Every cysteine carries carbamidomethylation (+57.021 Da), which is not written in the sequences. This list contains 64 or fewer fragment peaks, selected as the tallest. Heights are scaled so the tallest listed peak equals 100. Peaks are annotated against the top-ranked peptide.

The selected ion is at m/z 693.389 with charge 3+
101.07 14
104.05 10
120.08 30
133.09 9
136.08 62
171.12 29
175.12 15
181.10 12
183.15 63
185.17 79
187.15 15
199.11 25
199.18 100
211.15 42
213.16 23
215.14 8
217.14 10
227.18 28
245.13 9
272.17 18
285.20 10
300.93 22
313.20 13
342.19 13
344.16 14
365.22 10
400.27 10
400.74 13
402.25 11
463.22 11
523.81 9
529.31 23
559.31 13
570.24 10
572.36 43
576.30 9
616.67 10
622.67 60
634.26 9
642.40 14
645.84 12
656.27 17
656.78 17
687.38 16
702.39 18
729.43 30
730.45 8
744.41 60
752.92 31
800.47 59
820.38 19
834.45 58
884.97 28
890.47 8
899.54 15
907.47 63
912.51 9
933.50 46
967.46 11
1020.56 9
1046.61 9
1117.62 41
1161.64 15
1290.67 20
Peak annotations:
- y1+ +R, 175.12
- y2+ +P, 272.17
- y3+ +K, 400.27
- y4+ +E, 529.31
- y5+ +L, 642.40
- y6+ +S, 729.43
- y6++, 365.22
- y7+ +A, 800.47
- y7++, 400.74
- y8+ +V, 899.54
- y9+ +F, 1046.61
- y9++, 523.81
- y10+ +D, 1161.64
- y11+ +E, 1290.67
- y11++, 645.84
- y12++ +I, 702.39
- y13++ +T, 752.92
- y14++ +Y, 834.45
- y15++ +T, 884.97
- y16++ +P, 933.50
- y16+++, 622.67
- b2+ +LV, 213.16
- y13-NH3++, 744.41
- a2+, 185.17
- precursor-H2O+++, 687.38
- internal VA, 171.12
- internal PT-H2O, 181.10
- internal TI-CO, 187.15
- internal PT, 199.11
- internal TI, 215.14
- internal PTYT, 463.22
- Imm-F, 120.08
- Imm-Y, 136.08
Assignment: LVPTYTIEDFVASLEKPR
Probability: 99%
Formula: C96H152N22O29; Monoisotopic mass: 2077.1096 Da; Explained intensity: 57%; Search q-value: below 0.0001; Order not shown by the fragments: L1-V2

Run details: Experimental condition: material: bacterial cells; medium: meat simulation medium; time: exponential growth phase. The digest was prepared with trypsin. Note that the data were acquired on Q Exactive HF-X with HCD fragmentation.